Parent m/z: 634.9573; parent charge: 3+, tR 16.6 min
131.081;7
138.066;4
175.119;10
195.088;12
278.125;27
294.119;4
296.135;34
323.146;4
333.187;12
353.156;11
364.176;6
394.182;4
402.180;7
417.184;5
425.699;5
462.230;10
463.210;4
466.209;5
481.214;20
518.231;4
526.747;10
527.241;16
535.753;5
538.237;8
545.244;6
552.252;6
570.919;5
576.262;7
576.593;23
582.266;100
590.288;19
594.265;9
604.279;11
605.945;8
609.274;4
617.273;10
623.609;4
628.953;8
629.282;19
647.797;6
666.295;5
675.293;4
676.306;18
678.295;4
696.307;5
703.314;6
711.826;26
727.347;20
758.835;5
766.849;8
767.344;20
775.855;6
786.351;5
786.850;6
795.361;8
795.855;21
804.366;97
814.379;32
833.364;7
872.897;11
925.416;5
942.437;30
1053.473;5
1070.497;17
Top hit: SAHGQAGSHQQSHQESAR
Probability: 99%
Chemical formula: C74H115N31O29; Precursor mass error: +1.2 ppm; Share of listed intensity explained: 86%; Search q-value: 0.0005; Protein match: Filaggrin (FLG, P20930); Specificity: one end was not made by the enzyme
Ions assigned: 175.119 (y1), 333.187 (y3), 462.230 (y4), 590.288 (y5), 727.347 (y6), 364.176 (y6 2+), 814.379 (y7), 942.437 (y8), 1070.497 (y9), 535.753 (y9 2+), 604.279 (y10 2+), 647.797 (y11 2+), 676.306 (y12 2+), 711.826 (y13 2+), 775.855 (y14 2+), 804.366 (y15 2+), 872.897 (y16 2+), 582.266 (y16 3+), 605.945 (y17 3+), 296.135 (b3), 353.156 (b4), 481.214 (b5), 552.252 (b6), 609.274 (b7), 696.307 (b8), 833.364 (b9), 417.184 (b9 2+), 545.244 (b11 2+), 925.416 (y8-NH3), 1053.473 (y9-NH3), 526.747 (y9-H2O 2+), 527.241 (y9-NH3 2+), 703.314 (y13-NH3 2+), 766.849 (y14-H2O 2+), 767.344 (y14-NH3 2+), 795.361 (y15-H2O 2+), 795.855 (y15-NH3 2+), 278.125 (b3-H2O), 678.295 (b8-H2O), 131.081 (a2), 628.953 (precursor-H2O 3+), 629.282 (precursor-NH3 3+), 195.088 (int HG), 323.146 (int HGQ), 394.182 (int HQQ)

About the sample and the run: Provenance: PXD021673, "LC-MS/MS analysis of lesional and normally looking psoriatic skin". The sample was taken from Homo sapiens. Recorded for this sample: material: healthy skin; clinical group: healthy volunteer. Digestion of the proteins employed trypsin. Measured on Q Exactive (HCD).